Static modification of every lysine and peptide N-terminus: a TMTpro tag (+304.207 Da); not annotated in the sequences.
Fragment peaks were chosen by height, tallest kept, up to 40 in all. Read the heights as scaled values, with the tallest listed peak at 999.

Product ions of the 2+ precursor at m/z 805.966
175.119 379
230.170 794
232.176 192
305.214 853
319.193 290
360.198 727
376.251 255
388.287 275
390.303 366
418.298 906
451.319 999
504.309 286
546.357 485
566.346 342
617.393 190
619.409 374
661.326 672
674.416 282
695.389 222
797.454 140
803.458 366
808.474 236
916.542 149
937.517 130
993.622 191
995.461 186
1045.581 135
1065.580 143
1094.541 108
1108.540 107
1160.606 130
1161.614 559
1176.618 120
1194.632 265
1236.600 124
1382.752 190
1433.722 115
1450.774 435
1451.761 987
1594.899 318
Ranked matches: {"LQQELEDK": "99%"}
Modified residues: only the fixed ones
Chemical formula: C58[13C]14H121N13[15N]4O23
Explained intensity: 42%
Cleavages seen: 7 of 7
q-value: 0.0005
From protein: Unconventional myosin-XVIIIa (Myo18a, Q9JMH9)
Position in protein: 1385-1392
Species: Mus musculus
Measured neutral mass: 1609.917 Da
Ion assignments: 451.319 is y1; 566.346 is y2; 695.389 is y3; 808.474 is y4; 937.517 is y5; 1065.580 is y6; 418.298 is b1; 546.357 is b2; 674.416 is b3; 803.458 is b4; 916.542 is b5; 1045.581 is b6; 1160.606 is b7; 390.303 is a1; 797.454 is p-NH3++; 305.214 is tag ion

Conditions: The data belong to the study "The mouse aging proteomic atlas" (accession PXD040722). Source species: Mus musculus. Experimental condition: strain: C57BL/6J; genotype: wild type; mixed in run: ages 6, 15, 24 and 30 months. Enzyme: trypsin. Instrument of acquisition: Orbitrap Fusion Lumos.